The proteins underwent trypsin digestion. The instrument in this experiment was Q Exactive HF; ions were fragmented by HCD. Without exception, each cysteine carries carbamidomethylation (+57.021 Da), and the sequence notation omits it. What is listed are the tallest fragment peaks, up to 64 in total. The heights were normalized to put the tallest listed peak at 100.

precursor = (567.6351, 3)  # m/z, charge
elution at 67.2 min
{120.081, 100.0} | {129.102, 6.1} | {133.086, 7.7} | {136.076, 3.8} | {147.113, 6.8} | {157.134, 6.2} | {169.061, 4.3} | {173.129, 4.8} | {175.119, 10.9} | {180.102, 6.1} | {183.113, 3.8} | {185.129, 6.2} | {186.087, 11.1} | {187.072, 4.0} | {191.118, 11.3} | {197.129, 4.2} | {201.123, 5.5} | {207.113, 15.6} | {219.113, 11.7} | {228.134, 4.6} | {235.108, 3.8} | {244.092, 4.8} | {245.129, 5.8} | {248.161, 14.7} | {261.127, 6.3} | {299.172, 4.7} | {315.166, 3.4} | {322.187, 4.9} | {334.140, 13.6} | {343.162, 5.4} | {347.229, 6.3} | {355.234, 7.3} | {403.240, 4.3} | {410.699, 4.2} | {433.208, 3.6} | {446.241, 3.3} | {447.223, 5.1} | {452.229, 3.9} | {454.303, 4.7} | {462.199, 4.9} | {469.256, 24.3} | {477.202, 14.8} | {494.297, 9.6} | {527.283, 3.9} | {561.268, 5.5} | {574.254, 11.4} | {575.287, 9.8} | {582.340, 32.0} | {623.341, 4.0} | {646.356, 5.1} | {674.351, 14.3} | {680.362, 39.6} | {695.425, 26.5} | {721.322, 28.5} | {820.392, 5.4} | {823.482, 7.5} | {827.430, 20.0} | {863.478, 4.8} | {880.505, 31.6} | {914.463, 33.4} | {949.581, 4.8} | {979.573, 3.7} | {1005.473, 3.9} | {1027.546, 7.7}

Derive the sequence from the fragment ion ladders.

The precursor at m/z 567.6351 with charge 3+ has a neutral mass of 1699.883 Da.

y series, C-terminal residue first, counted from water plus a proton (19.018):
y1 147.113: +128.095 = K
y2 248.161: +101.048 = T
y3 347.229: +99.068 = V
y4 494.297: +147.068 = F
y5 623.341: +129.044 = E
y6 680.362: +57.021 = G
y7 827.430: +147.068 = F
y8 914.463: +87.033 = S
y9 1027.546: +113.083 = L/I
MH+ - last y ion: 673.34 = a gap, left open

In the b series, reading runs from the N-terminus and begins at a proton (1.007):
b2 219.113: +218.106 = tentatively A + F, order unknown
b4 447.223: +228.110 = tentatively D + L/I, or E + V, or M + P, order unknown
b 575.287: +128.064 = tentatively Q, or A + G, order unknown
b 674.351: +99.064 = V

Combined: [gap 218.106][gap 228.110][gap 128.064]VLSFGEFVTK. These steps give only the mass of each gap. Leu and Ile weigh the same, so both are written L.

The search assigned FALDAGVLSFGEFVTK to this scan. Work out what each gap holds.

218.106 Da is FA, whose residues add up to 218.106.
228.110 Da is LD, whose residues add up to 228.111.
128.064 Da is AG, whose residues add up to 128.059.
Total: 1699.882 Da calculated, 1699.883 Da from the precursor.

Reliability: confident
Assigned peaks: 120.081 (imm. F), 129.102 (y1-H2O), 147.113 (y1), 157.134 (internal-AL-CO), 173.129 (internal-LS-CO), 183.113 (internal-LS-H2O), 185.129 (internal-AL), 187.072 (internal-DA), 191.118 (a2), 201.123 (internal-LS), 207.113 (internal-SF-CO), 219.113 (b2), 228.134 (internal-AGV), 235.108 (internal-SF), 244.092 (internal-DAG), 248.161 (y2), 334.140 (internal-FGE), 343.162 (internal-DAGV), 347.229 (y3), 433.208 (internal-GEFV), 447.223 (b4), 494.297 (y4), 575.287 (b6), 623.341 (y5), 646.356 (a7), 674.351 (b7), 680.362 (y6), 827.430 (y7), 914.463 (y8), 1027.546 (y9)